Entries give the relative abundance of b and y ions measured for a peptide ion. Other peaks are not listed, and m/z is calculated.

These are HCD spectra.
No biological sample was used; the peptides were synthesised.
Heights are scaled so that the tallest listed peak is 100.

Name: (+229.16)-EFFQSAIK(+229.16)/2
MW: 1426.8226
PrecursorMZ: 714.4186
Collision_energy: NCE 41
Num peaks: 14
359.213 100 b1
376.276 59 y1
489.360 23 y2
506.281 55 b2
560.397 16 y3
647.429 21 y4
653.350 29 b3
775.488 7 y5
781.408 25 b4
868.440 20 b5
922.556 4 y6
939.477 11 b6
1052.561 3 b7
1069.624 3 y7

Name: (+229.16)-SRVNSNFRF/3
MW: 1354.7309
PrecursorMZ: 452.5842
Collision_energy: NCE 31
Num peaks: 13
166.086 56 y1
237.155 27 b2++
322.187 20 y2
343.711 18 b4++
387.227 14 b5++
444.248 100 b6++
469.256 38 y3
517.783 63 b7++
583.299 30 y4
670.331 56 y5
784.374 50 y6
883.442 16 y7
887.490 18 b6

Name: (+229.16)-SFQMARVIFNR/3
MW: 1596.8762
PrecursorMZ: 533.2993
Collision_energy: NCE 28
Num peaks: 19
175.119 80 y1
289.162 6 y2
317.202 12 b1
402.746 5 y6++
436.230 31 y3
438.264 7 y7++
464.271 24 b2
475.758 54 b6++
503.784 5 y8++
525.292 24 b7++
549.314 48 y4
581.834 72 b8++
592.329 75 b3
641.348 23 y10++
648.383 60 y5
655.368 56 b9++
712.390 100 b10++
723.370 41 b4
794.407 9 b5

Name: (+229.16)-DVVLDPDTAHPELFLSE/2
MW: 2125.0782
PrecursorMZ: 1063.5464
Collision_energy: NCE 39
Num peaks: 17
235.092 3 y2
345.197 41 b1
348.177 1 y3
444.266 37 b2
495.245 3 y4
543.334 40 b3
646.838 6 b10++
656.418 22 b4
695.364 2 b11++
759.885 7 b12++
771.445 100 b5
816.428 2 b13++
834.424 2 y7
983.525 9 b7
1084.572 6 b8
1155.609 11 b9
1292.668 1 b10

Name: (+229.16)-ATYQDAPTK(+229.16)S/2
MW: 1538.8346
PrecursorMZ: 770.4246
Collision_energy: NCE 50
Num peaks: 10
301.207 100 b1
402.255 66 b2
463.308 20 y2
564.355 8 y3
565.318 20 b3
661.408 18 y4
693.377 13 b4
732.445 7 y5
808.404 42 b5
879.441 3 b6

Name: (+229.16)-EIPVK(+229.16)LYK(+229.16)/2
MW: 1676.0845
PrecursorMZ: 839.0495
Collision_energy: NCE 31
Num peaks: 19
359.213 42 b1
376.276 18 y1
472.297 73 b2
505.344 5 y4++
513.342 3 b5++
539.339 13 y2
569.884 5 b6++
603.405 59 y6++
651.415 12 b7++
652.423 13 y3
659.947 40 y7++
668.418 7 b4
1009.681 11 y4
1025.676 12 b5
1108.749 3 y5
1138.760 10 b6
1205.802 100 y6
1301.823 11 b7
1318.886 17 y7

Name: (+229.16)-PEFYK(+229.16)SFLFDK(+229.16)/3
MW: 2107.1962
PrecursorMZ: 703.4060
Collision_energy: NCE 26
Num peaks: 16
376.276 74 y1
456.266 17 b2
491.303 16 y2
562.331 15 b5++
603.334 7 b3
605.847 18 b6++
638.371 32 y3
671.910 18 y7++
679.381 53 b7++
735.924 50 b8++
751.455 26 y4
753.442 11 y8++
766.397 4 b4
826.976 34 y9++
866.971 100 b10++
985.556 13 y6

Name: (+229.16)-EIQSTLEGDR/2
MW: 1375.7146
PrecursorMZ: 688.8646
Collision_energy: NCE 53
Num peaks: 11
175.119 88 y1
290.146 4 y2
347.167 22 y3
359.213 100 b1
472.297 31 b2
476.210 3 y4
589.294 2 y5
600.355 20 b3
687.387 7 b4
690.342 1 y6
788.435 2 b5

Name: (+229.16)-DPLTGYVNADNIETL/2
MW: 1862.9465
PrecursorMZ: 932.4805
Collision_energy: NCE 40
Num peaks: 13
132.102 13 y1
233.150 11 y2
345.197 81 b1
442.250 15 b2
555.334 34 b3
656.382 29 b4
713.403 97 b5
876.466 100 b6
975.535 27 b7
1089.578 13 b8
1160.615 2 b9
1275.642 6 b10
1389.685 4 b11

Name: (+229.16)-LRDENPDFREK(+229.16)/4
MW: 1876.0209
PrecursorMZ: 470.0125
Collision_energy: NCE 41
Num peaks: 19
250.181 5 b2++
307.695 16 b3++
331.213 3 y3++
343.254 5 b1
372.216 14 b4++
376.276 16 y1
404.748 100 y4++
429.238 30 b5++
462.261 3 y5++
477.764 8 b6++
505.318 23 y2
510.787 9 y6++
535.277 45 b7++
567.809 3 y7++
608.812 1 b8++
614.382 1 b3
689.844 1 y9++
743.425 4 b4
857.468 7 b5

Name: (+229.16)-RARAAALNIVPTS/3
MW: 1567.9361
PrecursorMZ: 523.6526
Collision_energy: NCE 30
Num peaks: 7
106.050 1 y1
207.098 3 y2
304.150 35 y3
527.328 19 b8++
583.870 49 b9++
633.404 100 b10++
732.454 2 b12++